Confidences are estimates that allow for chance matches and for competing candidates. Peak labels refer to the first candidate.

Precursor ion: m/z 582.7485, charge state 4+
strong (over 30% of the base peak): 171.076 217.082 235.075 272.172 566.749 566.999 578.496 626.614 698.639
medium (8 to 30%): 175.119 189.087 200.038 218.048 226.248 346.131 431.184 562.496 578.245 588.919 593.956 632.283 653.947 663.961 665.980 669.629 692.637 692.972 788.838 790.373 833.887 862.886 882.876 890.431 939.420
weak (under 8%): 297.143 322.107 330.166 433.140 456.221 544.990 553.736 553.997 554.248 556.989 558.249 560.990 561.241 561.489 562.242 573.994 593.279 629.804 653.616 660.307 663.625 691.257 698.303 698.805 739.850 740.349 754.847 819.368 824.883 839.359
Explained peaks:
m/z 171.076: b2-CH4SO
m/z 175.119: y1
m/z 189.087: internal-ST
m/z 217.082: internal-SE
m/z 235.075: b2
m/z 272.172: y2
m/z 297.143: y5-H3PO4++
m/z 322.107: b3
m/z 330.166: internal-SEL
m/z 346.131: y5++
m/z 431.184: y7++
m/z 433.140: b4-H2O
m/z 456.221: y4-H3PO4
m/z 558.249: precursor-H3PO4++++
m/z 560.990: y19++++
m/z 561.241: y19++++ M+1
m/z 561.489: y19++++ M+2
m/z 566.749: precursor-CH4SO++++
m/z 566.999: precursor-CH4SO++++ M+1
m/z 578.245: precursor-H2O++++
m/z 578.496: precursor-NH3++++
m/z 588.919: y15+++
m/z 593.279: y5-H3PO4
m/z 626.614: y16+++
m/z 629.804: y11-H3PO4++
m/z 669.629: y17+++
m/z 691.257: y5
m/z 698.639: y18+++
m/z 739.850: y13-H3PO4++
m/z 740.349: y13-H3PO4++ M+1
m/z 788.838: y13++
m/z 790.373: y14-H3PO4++
m/z 819.368: b15++
m/z 833.887: y15-H3PO4++
m/z 839.359: y14++
m/z 882.876: y15++
m/z 890.431: y16-H3PO4++
m/z 939.420: y16++
Hits: {"SM(ox)SELSTGYSRHDGIHDS(ph)PR": "99%"}
Molecular formula: C91H143N30O38PS
Cleavages seen: 11 of 19
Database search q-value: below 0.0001
Taxon: Arabidopsis thaliana
Observed mass: 2326.965 Da
Order not fixed by the main ion series: G8-D13, G14-I15, H16-S18

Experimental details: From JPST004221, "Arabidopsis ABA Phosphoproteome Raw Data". Organism: Arabidopsis thaliana. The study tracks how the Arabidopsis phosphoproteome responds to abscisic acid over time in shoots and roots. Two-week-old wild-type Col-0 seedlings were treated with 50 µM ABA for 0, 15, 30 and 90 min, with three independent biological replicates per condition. Experimental condition: strain: Col-0; genotype: wild type; material: root; treatment: abscisic acid (ABA); dose: 50 µM; time: 0 min; extract: phosphopeptide enrichment (HAMMOC). The proteins were cleaved with trypsin. Mass spectrometer Q Exactive, fragmentation HCD.